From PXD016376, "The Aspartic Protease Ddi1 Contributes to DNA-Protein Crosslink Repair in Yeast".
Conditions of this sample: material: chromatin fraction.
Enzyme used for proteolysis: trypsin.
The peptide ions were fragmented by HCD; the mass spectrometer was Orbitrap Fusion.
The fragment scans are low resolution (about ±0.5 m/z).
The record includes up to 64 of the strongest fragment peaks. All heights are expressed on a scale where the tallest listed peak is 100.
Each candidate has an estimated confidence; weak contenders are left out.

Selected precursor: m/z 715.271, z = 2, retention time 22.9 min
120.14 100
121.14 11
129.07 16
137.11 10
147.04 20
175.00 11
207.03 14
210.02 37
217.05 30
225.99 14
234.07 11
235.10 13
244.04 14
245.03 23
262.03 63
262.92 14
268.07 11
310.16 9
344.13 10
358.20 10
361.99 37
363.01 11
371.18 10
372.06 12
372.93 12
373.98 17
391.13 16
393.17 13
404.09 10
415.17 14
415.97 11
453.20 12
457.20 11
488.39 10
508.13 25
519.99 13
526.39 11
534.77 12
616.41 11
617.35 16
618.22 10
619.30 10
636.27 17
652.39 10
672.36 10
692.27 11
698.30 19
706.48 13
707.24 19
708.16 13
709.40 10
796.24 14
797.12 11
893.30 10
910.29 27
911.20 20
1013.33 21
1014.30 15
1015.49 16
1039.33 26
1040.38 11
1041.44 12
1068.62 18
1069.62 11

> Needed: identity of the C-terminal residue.
Lysine, symbol K.

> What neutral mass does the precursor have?
Subtract 1.00728 from the m/z and multiply the result by 2: 1428.527 Da.

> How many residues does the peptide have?
Length: 11 residues.

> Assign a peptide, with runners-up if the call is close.
FNEENC(+57.02)QDMDK
P(correct): 98%

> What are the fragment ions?
y1-18 at 129.07, y1 at 147.04, a2 at 234.07, b2-18 or y2-18 at 244.04, b2-17 or y2-17 at 245.03, b2 or y2 at 262.03, b3 at 391.13, y3 at 393.17, y4 at 508.13, y5 at 636.27, precursor-18^2 at 706.48, y6 at 796.24, y7-17 at 893.30, y7 at 910.29, y7 13C at 911.20, y8 at 1039.33, y8 13C at 1040.38

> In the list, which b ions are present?
b3.

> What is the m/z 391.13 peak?
m/z 391.13 is b3: the first 3 residues (FNE), charge 1+.